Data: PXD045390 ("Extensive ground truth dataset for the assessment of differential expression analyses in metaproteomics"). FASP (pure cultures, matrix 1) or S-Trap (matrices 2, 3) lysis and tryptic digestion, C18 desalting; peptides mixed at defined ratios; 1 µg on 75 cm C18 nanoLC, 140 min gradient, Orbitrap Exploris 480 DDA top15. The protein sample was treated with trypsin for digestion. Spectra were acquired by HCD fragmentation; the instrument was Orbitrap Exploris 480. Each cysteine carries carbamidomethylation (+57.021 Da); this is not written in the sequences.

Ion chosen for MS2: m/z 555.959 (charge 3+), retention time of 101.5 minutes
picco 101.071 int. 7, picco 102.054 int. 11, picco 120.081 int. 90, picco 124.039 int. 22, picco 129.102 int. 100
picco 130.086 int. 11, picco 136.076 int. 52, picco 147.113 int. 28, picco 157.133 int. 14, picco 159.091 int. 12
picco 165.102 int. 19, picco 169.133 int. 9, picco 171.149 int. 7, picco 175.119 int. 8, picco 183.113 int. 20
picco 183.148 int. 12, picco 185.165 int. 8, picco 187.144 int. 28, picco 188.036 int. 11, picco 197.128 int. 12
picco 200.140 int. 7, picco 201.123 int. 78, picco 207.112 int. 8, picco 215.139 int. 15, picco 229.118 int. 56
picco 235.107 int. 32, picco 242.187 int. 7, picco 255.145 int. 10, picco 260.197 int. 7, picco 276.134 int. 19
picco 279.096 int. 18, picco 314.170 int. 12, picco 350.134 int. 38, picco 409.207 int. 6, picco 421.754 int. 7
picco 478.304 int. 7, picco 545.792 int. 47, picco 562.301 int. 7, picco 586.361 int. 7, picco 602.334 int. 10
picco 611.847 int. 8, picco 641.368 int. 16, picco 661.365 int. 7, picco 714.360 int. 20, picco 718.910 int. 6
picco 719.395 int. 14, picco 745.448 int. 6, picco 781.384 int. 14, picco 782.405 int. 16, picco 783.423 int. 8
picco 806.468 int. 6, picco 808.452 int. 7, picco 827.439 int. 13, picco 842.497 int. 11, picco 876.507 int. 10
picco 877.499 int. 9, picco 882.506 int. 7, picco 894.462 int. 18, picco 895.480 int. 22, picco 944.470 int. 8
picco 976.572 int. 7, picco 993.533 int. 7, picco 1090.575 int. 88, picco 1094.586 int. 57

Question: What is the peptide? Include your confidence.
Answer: LDYAIPVLKEDFDK - 90%

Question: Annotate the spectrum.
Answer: 102.054 imm(E); 120.081 imm(F); 129.102 y1-H2O; 130.086 y1-NH3; 136.076 imm(Y); 147.113 y1; 169.133 internal PV-CO; 197.128 internal PV; 201.123 a2; 207.112 internal YA-CO; 229.118 b2; 235.107 internal YA; 242.187 internal LK; 279.096 internal DY; 350.134 internal DYA; 409.207 y3; 545.792 y9^2; 602.334 y10^2; 719.395 y12^2; 894.462 y7; 993.533 y8; 1090.575 y9
Probably mixed in: VETLKPDGAIYAFLK (3+), giving 260.197 y2; 478.304 y4; 641.368 y5; 783.423 b7; 882.506 y8; 1094.586 y10